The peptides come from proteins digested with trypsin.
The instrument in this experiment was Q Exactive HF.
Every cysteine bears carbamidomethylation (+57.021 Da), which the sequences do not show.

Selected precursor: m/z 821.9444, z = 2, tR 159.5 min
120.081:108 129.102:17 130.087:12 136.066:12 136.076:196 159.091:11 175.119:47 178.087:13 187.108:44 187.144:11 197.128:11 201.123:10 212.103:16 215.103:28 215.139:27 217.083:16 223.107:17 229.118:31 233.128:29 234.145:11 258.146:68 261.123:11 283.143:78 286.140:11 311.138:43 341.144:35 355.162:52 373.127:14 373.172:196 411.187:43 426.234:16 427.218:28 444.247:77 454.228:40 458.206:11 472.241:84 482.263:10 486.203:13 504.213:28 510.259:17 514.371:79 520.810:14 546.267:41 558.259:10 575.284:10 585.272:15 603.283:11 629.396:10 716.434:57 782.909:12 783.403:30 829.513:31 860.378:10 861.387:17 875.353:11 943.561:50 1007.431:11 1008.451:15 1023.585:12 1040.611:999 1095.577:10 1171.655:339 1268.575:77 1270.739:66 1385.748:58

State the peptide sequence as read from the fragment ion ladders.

For the precursor at m/z 821.9444 in charge state 2+, the neutral mass is 1641.874 Da.

Stepping through the y ions from the C-terminus, beginning from water plus a proton (19.018):
y1 175.119: +156.101 = R
y(n) 514.371: +339.252 = a gap that this step does not resolve
y(n) 629.396: +115.025 = D
y(n) 716.434: +87.038 = S
y(n) 829.513: +113.079 = L/I
y(n) 943.561: +114.048 = N
y(n) 1040.611: +97.050 = P
y(n) 1171.655: +131.044 = M
y(n) 1385.748: +214.093 = perhaps D + V (order unknown)
Between the last y ion and the whole peptide (MH+): 257.13 = perhaps A + W, or E + K, or R + T (order unknown)

b series, N-terminal end first, starting from the mass of a proton (1.007):
b(n) 258.146: +257.139 = perhaps E + K, or R + T (order unknown)
b(n) 373.172: +115.026 = D
b(n) 472.241: +99.069 = V
b(n) 603.283: +131.042 = M

Sequence with mass gaps: {257.139}DVMPNLSD{339.252}R. Read L as L or I.

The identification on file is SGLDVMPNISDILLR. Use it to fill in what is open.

- SGL: calculated 257.138, observed 257.139
- ILL: calculated 339.252, observed 339.252
The whole peptide comes to 1641.876 Da, against 1641.874 measured.

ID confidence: secure
Fragment matches: 1040.611 is y9; 1171.655 is y10; 373.172 is b4; 472.241 is b5; 514.371 is y4; 444.247 is a5; 258.146 is b3; 1385.748 is y12; 716.434 is y6; 355.162 is b4-H2O; 943.561 is y8; 175.119 is y1; 187.108 is int(DV-CO); 454.228 is b5-H2O; 229.118 is int(LD); 829.513 is y7; 215.103 is int(DV); 212.103 is int(PN); 585.272 is b6-H2O; 520.810 is y9^2; 1023.585 is y9-NH3; 286.140 is int(GLD); 603.283 is b6; 575.284 is a6; 201.123 is int(IS); 629.396 is y5